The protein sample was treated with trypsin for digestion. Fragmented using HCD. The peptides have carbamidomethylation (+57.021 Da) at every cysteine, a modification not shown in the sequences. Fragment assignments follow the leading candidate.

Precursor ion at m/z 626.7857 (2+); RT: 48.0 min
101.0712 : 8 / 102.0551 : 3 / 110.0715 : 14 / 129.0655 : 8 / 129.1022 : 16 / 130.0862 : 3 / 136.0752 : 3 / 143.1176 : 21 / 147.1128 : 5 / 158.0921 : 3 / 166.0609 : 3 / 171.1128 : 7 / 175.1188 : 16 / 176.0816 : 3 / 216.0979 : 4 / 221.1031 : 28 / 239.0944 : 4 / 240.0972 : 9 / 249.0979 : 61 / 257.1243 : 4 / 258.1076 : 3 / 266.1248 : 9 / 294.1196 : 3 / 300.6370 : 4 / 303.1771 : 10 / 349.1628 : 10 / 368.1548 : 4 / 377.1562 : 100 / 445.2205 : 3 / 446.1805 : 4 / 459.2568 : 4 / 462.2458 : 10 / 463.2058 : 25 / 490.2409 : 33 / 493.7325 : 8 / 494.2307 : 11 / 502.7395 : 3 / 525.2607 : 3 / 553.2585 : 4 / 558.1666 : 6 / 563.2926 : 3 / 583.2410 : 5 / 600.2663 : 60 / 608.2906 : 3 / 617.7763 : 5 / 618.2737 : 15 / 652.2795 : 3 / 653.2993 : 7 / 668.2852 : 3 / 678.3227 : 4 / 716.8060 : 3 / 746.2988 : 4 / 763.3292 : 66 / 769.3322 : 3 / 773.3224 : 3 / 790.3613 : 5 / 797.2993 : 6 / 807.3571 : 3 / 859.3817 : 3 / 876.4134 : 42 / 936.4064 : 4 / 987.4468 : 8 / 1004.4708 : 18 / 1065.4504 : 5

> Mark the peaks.
175.1188 -> y1, 303.1771 -> y2, 463.2058 -> y3, 600.2663 -> y4, 300.6370 -> y4++, 763.3292 -> y5, 876.4134 -> y6, 1004.4708 -> y7, 502.7395 -> y7++, 249.0979 -> b2, 377.1562 -> b3, 490.2409 -> b4, 653.2993 -> b5, 790.3613 -> b6, 158.0921 -> y1-NH3, 446.1805 -> y3-NH3, 583.2410 -> y4-NH3, 746.2988 -> y5-NH3, 859.3817 -> y6-NH3, 987.4468 -> y7-NH3, 494.2307 -> y7-NH3++, 221.1031 -> a2, 349.1628 -> a3, 462.2458 -> a4, 617.7763 -> prec-H2O++, 618.2737 -> prec-NH3++, 266.1248 -> int HQ, 101.0712 -> imm. Q, 110.0715 -> imm. H, 136.0752 -> imm. Y

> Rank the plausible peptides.
(pyro)-QHQLYHCQR [near certain, 99%]

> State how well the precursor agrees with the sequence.
A theoretical m/z of 626.7856 puts the error at +0.1 ppm.

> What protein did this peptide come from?
Ciliary microtubule inner protein 2A (CIMIP2A, Q6J272), residues 172 to 180.

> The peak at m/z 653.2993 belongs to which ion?
That peak, m/z 653.2993, is b5: the first 5 residues (QHQLY), charge 1+.

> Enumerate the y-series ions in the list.
y1, y2, y3, y4, y5, y6 and y7.